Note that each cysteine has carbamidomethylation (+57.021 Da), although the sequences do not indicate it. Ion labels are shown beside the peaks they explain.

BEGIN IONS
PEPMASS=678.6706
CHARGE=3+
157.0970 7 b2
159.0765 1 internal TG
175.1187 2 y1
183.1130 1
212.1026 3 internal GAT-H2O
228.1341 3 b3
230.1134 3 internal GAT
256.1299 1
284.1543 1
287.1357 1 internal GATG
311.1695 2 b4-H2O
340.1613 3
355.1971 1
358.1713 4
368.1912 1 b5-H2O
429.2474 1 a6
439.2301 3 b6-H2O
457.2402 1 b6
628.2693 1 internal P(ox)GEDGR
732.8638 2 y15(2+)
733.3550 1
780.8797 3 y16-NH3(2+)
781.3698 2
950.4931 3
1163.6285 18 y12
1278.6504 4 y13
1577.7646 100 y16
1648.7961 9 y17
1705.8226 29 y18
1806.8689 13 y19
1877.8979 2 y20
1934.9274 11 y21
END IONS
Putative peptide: VGATGAP(ox)GEDGRP(ox)GPP(ox)GPLGAR
Certainty: 0.60
Lower-ranked matches: none of these, 0.40
Precursor neutral mass: 2032.990 Da

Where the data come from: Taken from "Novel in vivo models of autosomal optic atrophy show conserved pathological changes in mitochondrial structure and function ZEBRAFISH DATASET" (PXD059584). The origin of the sample is Danio rerio. Conditions of this sample: material: larval heads. Enzyme used for proteolysis: trypsin. Mass spectrometer used: Q Exactive. Fragments with a clear isotope pattern were recalculated as singly charged ions.